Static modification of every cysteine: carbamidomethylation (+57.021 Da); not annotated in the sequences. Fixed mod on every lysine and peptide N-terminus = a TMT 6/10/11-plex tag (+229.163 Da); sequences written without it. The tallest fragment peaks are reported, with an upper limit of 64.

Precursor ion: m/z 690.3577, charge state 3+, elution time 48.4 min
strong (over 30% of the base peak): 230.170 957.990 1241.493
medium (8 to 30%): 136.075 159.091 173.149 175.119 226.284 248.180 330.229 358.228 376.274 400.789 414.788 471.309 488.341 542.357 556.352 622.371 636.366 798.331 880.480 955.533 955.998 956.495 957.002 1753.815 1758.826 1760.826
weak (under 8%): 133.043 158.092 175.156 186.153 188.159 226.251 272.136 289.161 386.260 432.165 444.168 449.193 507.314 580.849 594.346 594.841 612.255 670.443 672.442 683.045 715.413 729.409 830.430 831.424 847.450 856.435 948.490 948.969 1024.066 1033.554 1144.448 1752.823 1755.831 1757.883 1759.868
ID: QLKPWCWYCNR (0.99)
Molecular formula: C89[13C]8H143N23[15N]2O21S2; Calculated monoisotopic mass: 2068.0541 Da; Explained intensity: 47%; Bond coverage: 10 of 10; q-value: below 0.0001; Protein: BUB3-interacting and GLEBS motif-containing protein ZNF207 (ZNF207, O43670); Taxon: Homo sapiens; Neutral mass: 2068.051 Da; Stretches of unproven order: none
Annotated peaks: 133.043 -> C(cam) immonium; 136.075 -> Y immonium; 158.092 -> y1-NH3; 159.091 -> W immonium; 175.119 -> y1; 230.170 -> whole tag; 272.136 -> y2-NH3; 289.161 -> y2; 330.229 -> a1; 358.228 -> b1; 414.788 -> b3++; 432.165 -> y3-NH3; 444.168 -> internal PWC; 449.193 -> y3; 471.309 -> b2; 556.352 -> b5++; 612.255 -> y4; 636.366 -> b6++; 729.409 -> b7++; 798.331 -> y5; 1144.448 -> y7; 1241.493 -> y8

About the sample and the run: Sample origin: Homo sapiens. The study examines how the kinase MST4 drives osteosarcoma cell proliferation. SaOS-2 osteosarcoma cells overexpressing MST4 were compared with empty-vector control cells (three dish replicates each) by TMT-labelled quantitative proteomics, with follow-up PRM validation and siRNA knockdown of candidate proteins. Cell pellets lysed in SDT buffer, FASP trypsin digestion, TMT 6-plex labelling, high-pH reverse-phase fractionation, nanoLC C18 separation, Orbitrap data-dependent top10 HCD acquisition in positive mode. Experimental condition: strain: SaOS-2; material: osteosarcoma cells; tmt mix: MST4 overexpression and empty vector control, three replicates each. The proteins underwent trypsin digestion. MS2 spectra: HCD, acquired on Orbitrap Fusion.